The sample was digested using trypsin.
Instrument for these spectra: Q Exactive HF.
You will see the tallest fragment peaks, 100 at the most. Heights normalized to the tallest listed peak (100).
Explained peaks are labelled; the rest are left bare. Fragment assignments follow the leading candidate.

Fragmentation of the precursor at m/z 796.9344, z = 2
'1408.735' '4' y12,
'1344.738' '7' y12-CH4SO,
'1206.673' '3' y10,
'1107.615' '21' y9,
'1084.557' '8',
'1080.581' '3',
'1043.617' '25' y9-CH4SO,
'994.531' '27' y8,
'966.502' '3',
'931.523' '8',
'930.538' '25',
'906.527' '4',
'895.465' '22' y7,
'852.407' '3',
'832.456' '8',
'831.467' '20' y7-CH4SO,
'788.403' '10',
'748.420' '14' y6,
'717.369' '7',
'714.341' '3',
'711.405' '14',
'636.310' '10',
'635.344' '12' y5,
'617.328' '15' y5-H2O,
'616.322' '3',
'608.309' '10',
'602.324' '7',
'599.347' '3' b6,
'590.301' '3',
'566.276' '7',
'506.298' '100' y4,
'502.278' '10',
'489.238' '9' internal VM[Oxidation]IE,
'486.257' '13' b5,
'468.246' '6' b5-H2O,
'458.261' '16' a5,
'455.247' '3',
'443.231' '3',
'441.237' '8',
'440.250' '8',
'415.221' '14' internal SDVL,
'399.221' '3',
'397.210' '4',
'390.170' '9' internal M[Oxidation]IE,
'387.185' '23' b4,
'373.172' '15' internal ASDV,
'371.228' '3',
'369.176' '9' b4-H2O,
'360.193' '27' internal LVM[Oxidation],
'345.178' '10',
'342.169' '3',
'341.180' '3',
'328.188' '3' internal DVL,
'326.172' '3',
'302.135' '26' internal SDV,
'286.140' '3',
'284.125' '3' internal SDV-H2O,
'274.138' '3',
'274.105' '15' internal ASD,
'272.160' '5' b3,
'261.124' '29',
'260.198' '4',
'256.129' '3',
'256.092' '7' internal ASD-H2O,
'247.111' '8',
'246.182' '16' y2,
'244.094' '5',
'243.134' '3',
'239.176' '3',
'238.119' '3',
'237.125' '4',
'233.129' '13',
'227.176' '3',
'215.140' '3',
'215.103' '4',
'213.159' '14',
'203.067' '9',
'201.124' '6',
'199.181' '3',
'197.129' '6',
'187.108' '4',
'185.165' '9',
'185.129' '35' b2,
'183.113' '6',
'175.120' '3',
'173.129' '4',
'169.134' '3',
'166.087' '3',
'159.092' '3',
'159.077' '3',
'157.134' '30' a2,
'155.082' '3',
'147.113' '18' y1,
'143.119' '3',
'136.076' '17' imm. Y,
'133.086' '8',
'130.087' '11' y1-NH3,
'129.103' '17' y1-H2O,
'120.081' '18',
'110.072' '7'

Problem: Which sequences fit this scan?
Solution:
#1 LASDVLVM[Oxidation]IEPYVK | firm

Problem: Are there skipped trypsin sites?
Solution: Zero.

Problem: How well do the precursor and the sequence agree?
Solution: Referenced to the computed m/z of 796.9338, the error is +0.7 ppm.